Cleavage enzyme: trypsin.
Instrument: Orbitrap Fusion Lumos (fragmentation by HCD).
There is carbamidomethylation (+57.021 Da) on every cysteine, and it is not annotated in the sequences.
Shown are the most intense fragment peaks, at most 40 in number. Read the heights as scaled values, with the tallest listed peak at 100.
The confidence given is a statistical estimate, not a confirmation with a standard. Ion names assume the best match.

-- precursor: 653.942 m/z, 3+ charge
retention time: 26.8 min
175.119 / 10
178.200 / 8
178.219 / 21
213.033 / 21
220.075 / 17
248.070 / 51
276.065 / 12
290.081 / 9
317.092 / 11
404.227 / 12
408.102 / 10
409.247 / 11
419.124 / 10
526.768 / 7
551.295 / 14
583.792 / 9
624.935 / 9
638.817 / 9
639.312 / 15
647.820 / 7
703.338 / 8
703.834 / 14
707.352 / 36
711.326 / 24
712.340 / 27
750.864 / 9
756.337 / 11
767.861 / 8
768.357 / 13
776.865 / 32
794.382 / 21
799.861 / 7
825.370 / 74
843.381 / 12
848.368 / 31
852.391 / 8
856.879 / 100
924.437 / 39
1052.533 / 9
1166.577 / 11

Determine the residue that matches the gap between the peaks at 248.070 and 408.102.
The observed gap, 160.032, agrees with the residue mass of cysteine (C) with carbamidomethylation, 160.031.

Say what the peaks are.
175.119 (y1) | 220.075 (a2) | 248.070 (b2) | 290.081 (internal-CE) | 404.227 (y3) | 408.102 (b3) | 419.124 (internal-CEE) | 526.768 (y8^2) | 551.295 (y4) | 583.792 (y9^2) | 624.935 (y14^3) | 638.817 (y10-H2O^2) | 639.312 (y10-NH3^2) | 647.820 (y10^2) | 703.338 (y11-H2O^2) | 703.834 (y11-NH3^2) | 711.326 (y5) | 712.340 (y11^2) | 767.861 (y12-H2O^2) | 768.357 (y12-NH3^2) | 776.865 (y12^2) | 825.370 (y6) | 848.368 (y13-NH3^2) | 856.879 (y13^2) | 924.437 (y7) | 1052.533 (y8) | 1166.577 (y9)

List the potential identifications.
1. SCCEEQNKVNCFQTR, probability 0.99